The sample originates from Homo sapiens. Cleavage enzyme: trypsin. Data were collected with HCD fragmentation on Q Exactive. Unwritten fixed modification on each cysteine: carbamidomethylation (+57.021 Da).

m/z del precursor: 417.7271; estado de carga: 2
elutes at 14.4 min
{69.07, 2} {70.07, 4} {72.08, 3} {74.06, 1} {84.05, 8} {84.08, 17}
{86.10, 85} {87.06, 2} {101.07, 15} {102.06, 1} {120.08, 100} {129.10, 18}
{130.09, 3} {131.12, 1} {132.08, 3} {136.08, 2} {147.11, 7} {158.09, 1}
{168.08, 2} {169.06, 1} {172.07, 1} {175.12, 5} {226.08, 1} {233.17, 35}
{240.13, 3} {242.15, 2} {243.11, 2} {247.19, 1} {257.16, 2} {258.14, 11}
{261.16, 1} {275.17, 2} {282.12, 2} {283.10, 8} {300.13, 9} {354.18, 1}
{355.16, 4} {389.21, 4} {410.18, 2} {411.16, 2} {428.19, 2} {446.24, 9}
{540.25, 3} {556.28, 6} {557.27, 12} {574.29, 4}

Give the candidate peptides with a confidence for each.
FIQGNQK (confident)

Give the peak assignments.
84.05: imm(Q-17)
84.08: imm(K-17)
86.10: imm(L/I)
87.06: imm(N)
101.07: imm(Q)
120.08: imm(F)
129.10: y1-18
130.09: y1-17
147.11: y1
172.07: internal GN
233.17: a2
242.15: internal IQ
243.11: internal NQ
257.16: y2-18
258.14: y2-17
261.16: b2
275.17: y2
300.13: internal QGN
389.21: b3
428.19: internal QGNQ
446.24: b4
557.27: y5-17
574.29: y5

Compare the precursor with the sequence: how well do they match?
The deviation from the calculated m/z of 417.7271 is +0.1 ppm.

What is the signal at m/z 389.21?
m/z 389.21 is identified as b3, representing the first 3 residues (FIQ), charge 1+.

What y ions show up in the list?
y1, y2 and y5.

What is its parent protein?
Unconventional myosin-Ib (MYO1B, O43795), residues 1110 to 1116.